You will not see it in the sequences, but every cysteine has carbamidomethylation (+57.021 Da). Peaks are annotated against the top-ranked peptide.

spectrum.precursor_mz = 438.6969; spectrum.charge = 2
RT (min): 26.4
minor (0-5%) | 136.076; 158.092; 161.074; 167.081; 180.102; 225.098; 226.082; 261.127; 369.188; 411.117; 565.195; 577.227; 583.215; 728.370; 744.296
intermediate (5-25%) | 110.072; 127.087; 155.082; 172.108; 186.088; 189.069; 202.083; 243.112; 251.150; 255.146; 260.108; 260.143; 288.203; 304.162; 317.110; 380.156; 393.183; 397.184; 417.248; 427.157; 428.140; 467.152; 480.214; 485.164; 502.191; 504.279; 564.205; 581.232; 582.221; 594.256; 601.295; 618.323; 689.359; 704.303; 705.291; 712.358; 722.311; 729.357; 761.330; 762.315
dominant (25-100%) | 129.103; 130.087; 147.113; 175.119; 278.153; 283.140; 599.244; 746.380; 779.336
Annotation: y1 147.113 | y2 278.153 | y3 393.183 | y4 480.214 | y5 594.256 | y6 722.311 | y7 779.336 | b2 155.082 | b3 283.140 | b4 397.184 | b6 599.244 | y1-H2O 129.103 | y1-NH3 130.087 | y2-H2O 260.143 | y2-NH3 261.127 | y5-NH3 577.227 | y6-H2O 704.303 | y6-NH3 705.291 | y7-H2O 761.330 | y7-NH3 762.315 | b4-NH3 380.156 | b6-H2O 581.232 | b6-NH3 582.221 | a2 127.087 | a3 255.146 | a4 369.188 | int GQ-CO 158.092 | int GQ 186.088 | int NS 202.083 | int NSD 317.110
Peptide call: PGQNSDMK (99%)
Modifications: none | Chemical formula: C34H57N11O14S | Precursor error: -1.7 ppm | Organism: Homo sapiens | Neutral mass: 875.379 Da

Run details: Organism: Homo sapiens. Peptide fragmentation: HCD.